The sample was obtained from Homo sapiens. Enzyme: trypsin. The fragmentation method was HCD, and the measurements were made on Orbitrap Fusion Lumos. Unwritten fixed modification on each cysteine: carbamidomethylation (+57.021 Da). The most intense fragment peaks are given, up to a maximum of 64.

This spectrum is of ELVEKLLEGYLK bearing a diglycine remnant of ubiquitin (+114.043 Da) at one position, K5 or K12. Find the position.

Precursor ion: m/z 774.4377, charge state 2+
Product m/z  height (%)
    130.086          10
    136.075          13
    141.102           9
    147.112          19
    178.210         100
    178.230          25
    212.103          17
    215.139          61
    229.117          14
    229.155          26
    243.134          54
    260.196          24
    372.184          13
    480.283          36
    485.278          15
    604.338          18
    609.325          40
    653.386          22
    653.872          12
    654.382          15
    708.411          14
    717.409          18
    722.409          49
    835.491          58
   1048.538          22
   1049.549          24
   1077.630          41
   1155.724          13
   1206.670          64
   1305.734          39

The ion evidence from y5 at 609.325, y6 at 722.409 and y7 at 835.491 matches a modified K5 and not a modification on K12. The site turns out to be K5: ELVEK(+114.04)LLEGYLK.

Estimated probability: 0.99
Peak assignments: 1206.67 -> y9; 215.14 -> a2; 835.49 -> y7; 243.13 -> b2; 722.41 -> y6; 1077.63 -> y8; 609.33 -> y5; 1305.73 -> y10; 480.28 -> y4; 260.20 -> y2; 147.11 -> y1; 229.12 -> int VE; 372.18 -> int EK(+114.04); 136.08 -> Y immonium; 130.09 -> y1-NH3